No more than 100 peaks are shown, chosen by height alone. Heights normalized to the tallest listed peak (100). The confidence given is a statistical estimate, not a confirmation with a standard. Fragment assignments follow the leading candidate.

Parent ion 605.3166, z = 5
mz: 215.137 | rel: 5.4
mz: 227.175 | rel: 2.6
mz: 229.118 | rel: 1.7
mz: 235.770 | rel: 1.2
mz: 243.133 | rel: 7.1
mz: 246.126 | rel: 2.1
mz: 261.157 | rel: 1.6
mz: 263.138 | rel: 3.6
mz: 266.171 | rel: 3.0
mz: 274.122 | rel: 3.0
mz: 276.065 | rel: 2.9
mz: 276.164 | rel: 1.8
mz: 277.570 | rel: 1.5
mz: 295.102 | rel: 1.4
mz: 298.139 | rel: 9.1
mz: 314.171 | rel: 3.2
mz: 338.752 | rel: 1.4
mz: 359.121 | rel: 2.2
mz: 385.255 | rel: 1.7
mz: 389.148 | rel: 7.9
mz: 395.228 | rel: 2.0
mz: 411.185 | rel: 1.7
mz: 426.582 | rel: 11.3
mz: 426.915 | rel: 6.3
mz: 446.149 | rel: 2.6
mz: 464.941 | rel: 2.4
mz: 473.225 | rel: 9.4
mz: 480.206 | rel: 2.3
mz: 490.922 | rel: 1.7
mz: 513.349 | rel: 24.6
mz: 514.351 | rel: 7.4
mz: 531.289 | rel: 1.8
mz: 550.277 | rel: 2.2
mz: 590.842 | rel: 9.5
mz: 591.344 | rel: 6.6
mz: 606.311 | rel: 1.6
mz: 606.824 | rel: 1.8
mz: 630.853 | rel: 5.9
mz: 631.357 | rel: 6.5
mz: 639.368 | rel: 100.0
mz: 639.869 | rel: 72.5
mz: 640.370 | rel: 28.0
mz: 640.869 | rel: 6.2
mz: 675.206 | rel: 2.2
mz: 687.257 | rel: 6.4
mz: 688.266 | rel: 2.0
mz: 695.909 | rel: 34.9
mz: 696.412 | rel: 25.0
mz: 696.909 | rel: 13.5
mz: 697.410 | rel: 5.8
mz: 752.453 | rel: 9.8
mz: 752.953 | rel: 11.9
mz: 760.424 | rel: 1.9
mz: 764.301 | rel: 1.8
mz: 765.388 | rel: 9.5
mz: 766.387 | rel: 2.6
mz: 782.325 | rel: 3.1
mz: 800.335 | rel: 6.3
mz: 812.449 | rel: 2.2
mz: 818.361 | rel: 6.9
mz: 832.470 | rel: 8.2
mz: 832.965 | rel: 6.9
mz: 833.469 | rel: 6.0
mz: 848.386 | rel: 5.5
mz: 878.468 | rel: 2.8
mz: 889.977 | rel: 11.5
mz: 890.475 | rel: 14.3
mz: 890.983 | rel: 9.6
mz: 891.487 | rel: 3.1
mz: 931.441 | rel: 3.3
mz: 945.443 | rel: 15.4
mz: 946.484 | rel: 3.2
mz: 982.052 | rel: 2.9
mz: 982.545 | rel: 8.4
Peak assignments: 385.255: y3 +PLR | 513.349: y4 +K | 276.164: y7(3+) +PTD | 590.842: y10(2+) +PTR | 639.368: y11(2+) +P | 426.582: y11(3+) | 695.909: y12(2+) +L | 752.453: y13(2+) +I | 832.470: y14(2+) +C[+57.0215] | 889.977: y15(2+) +D | 631.357: y16(3+) +L | 982.052: y17(2+) +A | 359.121: b4 | 446.149: b5 +S | 818.361: b9 | 931.441: b10 +L | 630.853: y11-NH3(2+) | 687.257: b8-H2O | 800.335: b9-H2O | 215.137: internal TL | 227.175: internal LL | 229.118: internal LD | 243.133: internal LE | 246.126: internal C[+57.0215]I-CO | 274.122: internal C[+57.0215]I | 276.065: internal DC[+57.0215] | 314.171: internal LEA | 389.148: internal LDC[+57.0215] | 426.915: y11(3+) iso1 | 514.351: y4 iso1 | 591.344: y10(2+) iso1 | 639.869: y11(2+) iso1 | 640.370: y11(2+) iso2 | 640.869: y11(2+) iso3 | 688.266: b8-H2O iso1 | 696.412: y12(2+) iso1 | 696.909: y12(2+) iso2 | 697.410: y12(2+) iso3 | 752.953: y13(2+) iso1 | 832.965: y14(2+) iso1 | 833.469: y14(2+) iso2 | 890.475: y15(2+) iso1 | 890.983: y15(2+) iso2 | 891.487: y15(2+) iso3
Suggested sequence: DGN[+0.9840]ASGTTLLEALDC[+57.0215]ILPPTRPTDKPLR
Confidence: 99%
Alternatives: none found
Calculated monoisotopic mass: 3021.5441 Da
Precursor mass error: +0.8 ppm
Explained intensity: 83%
Precursor neutral mass: 3021.547 Da
Order taken from the database: D1-A4, G6-L9, P19-R21, P22-D24, P26-R28

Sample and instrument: The sample was sourced from Homo sapiens. The peptides result from digestion with trypsin. Peptides were fragmented with HCD.